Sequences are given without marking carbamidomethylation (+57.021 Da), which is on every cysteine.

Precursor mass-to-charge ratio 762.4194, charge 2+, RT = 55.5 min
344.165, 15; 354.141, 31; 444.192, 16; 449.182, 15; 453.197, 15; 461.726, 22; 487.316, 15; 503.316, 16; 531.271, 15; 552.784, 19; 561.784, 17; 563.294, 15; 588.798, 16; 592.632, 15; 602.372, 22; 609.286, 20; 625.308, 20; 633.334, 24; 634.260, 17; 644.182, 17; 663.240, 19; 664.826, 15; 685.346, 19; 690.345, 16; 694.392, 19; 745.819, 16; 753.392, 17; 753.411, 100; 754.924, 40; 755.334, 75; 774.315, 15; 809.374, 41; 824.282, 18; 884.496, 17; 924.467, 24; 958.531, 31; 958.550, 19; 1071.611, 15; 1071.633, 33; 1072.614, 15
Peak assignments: y5 at 503.32, y9 at 958.55, y10 +L at 1071.63, b3 +HTD at 354.14, b7 at 809.37, b10++ +IVT at 561.78, b10-H2O++ at 552.78, b11-NH3++ at 588.80, parent-H2O++ at 753.41
Putative peptide: HTDVLNEIVTAAIK
Confidence: 99%
Monoisotopic mass: 1522.8355 Da; Precursor mass error: -7.4 ppm; Cleavages seen: 6 of 13; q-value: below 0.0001; Measured neutral mass: 1522.824 Da; Residues the ladder does not order: H1-D3, N6-E7, I8-V9, A11-K14

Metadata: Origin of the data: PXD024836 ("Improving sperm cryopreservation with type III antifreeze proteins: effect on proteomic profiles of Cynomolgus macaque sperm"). Experimental condition: organism: Macaca fascicularis; material: sperm. enzyme=trypsin. The mass spectrometer was timsTOF Pro.